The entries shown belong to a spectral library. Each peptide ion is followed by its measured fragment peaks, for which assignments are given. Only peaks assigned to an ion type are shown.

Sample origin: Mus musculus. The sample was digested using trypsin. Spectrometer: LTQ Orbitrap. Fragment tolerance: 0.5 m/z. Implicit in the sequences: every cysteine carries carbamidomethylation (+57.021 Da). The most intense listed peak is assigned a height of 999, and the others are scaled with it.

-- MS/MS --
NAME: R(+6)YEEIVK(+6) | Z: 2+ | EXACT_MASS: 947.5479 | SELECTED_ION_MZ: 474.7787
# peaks
153.19,138 (y1)
234.20,26 (y2-H2O)
252.32,62 (y2)
326.23,26 (b2)
365.51,97 (y3)
366.40,29 (y3+i)
427.43,33 (a3)
438.32,248 (b3-NH3)
455.34,103 (b3)
494.39,73 (y4)
584.29,409 (b4)
585.33,64 (b4+i)
669.41,25 (a5)
680.47,26 (b5-NH3)
697.40,695 (b5)
698.38,98 (b5+i)
768.58,146 (a6 or y6-H2O)
786.62,20 (y6)
796.42,999 (b6)
797.44,221 (b6+i)
Reliability: firm

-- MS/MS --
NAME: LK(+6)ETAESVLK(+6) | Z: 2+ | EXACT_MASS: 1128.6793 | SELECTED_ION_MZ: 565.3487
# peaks
248.31,141 (b2)
359.30,31 (b3-H2O)
377.30,123 (b3)
452.33,81 (y4)
478.22,22 (b4)
508.84,220 (y9²⁺)
549.30,32 (b5)
556.50,381 (precursor-H2O²⁺)
581.30,44 (y5)
652.37,99 (y6)
678.36,43 (b6)
753.23,390 (y7)
754.39,44 (y7+i)
864.20,202 (b8)
865.46,29 (y8-NH3)
882.30,999 (y8)
883.39,155 (y8+i)
959.57,37 (b9-H2O)
977.33,115 (b9)
Reliability: firm

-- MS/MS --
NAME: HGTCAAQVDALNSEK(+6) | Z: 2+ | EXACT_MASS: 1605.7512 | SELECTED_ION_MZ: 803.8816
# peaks
483.25,21 (y4)
509.32,25 (b5-H2O)
527.30,36 (b5)
596.35,39 (y5)
598.15,61 (b6)
667.49,253 (y6)
668.60,43 (y6+i)
726.58,100 (y14-H2O²⁺)
735.47,28 (y14²⁺)
782.45,118 (y7)
795.09,999 (precursor-H2O²⁺)
825.39,56 (b8)
826.51,32 (b8+i)
881.48,78 (y8)
922.37,44 (b9-H2O)
940.44,168 (b9)
941.50,66 (b9+i)
992.54,43 (y9-NH3)
1009.61,43 (y9)
1080.60,84 (y10)
1124.41,85 (b11)
1125.44,37 (b11+i)
1151.62,46 (y11)
1152.69,22 (y11+i)
1238.50,46 (b12)
1311.64,52 (y12)
1312.58,30 (y12+i)
1325.61,28 (b13)
1394.62,29 (y13-H2O)
1412.76,134 (y13)
1413.63,70 (y13+i)
1454.57,38 (b14)
1455.73,28 (b14+i)
1469.73,54 (y14)
1470.73,26 (y14+i)
Reliability: firm

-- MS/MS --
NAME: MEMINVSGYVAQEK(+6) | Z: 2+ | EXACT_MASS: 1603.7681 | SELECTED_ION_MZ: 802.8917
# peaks
261.03,81 (b2)
392.04,125 (b3)
477.15,87 (a4)
481.31,143 (y4)
505.24,80 (b4)
580.39,93 (y5)
619.20,65 (b5)
672.75,75 (y12²⁺)
701.26,146 (b6-NH3)
702.12,64 (b6-NH3+i)
718.29,357 (b6)
719.33,53 (b6+i)
743.47,65 (y6)
887.45,999 (y8)
986.52,184 (y9)
1008.52,47 (b9-NH3)
1025.51,76 (b9)
1082.52,48 (y10-H2O)
1096.49,57 (a10)
1100.74,377 (y10)
1107.48,51 (b10-NH3)
1124.46,115 (b10)
1195.65,99 (y11-H2O or b11)
1213.65,83 (y11)
1344.87,89 (y12)
Reliability: firm

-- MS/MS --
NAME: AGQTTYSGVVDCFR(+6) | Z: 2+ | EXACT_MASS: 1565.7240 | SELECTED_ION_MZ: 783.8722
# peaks
328.12,28 (y2)
440.96,58 (b5-H2O)
459.29,56 (b5)
488.15,128 (y3)
603.23,345 (y4)
622.21,53 (b6)
691.18,110 (b7-H2O)
702.22,385 (y5)
703.20,32 (y5+i)
709.31,64 (b7)
765.99,999 (b8)
767.18,24 (b8+i)
774.58,163 (precursor-H2O²⁺)
801.31,99 (y6)
847.30,103 (b9-H2O)
858.21,374 (y7)
859.13,27 (y7+i)
865.22,114 (b9)
945.31,518 (y8)
964.30,124 (b10)
1061.36,35 (b11-H2O)
1079.28,69 (b11)
1090.49,26 (y9-H2O)
1108.38,528 (y9)
1209.50,93 (y10)
1210.55,23 (y10+i)
1310.54,77 (y11)
1386.43,38 (b13)
Reliability: firm

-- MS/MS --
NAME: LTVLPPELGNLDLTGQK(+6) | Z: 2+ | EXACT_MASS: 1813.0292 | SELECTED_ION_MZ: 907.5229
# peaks
399.24,23 (a4)
427.46,31 (b4)
694.47,999 (y13²⁺)
750.96,131 (y14²⁺)
800.44,28 (y15²⁺)
863.43,44 (b8)
864.49,22 (b8+i)
876.33,34 (y8-H2O)
877.17,23 (y8-H2O+i)
898.82,100 (precursor-H2O²⁺)
951.50,83 (y9)
1290.80,48 (y12)
1387.77,592 (y13)
1388.84,167 (y13+i)
Reliability: firm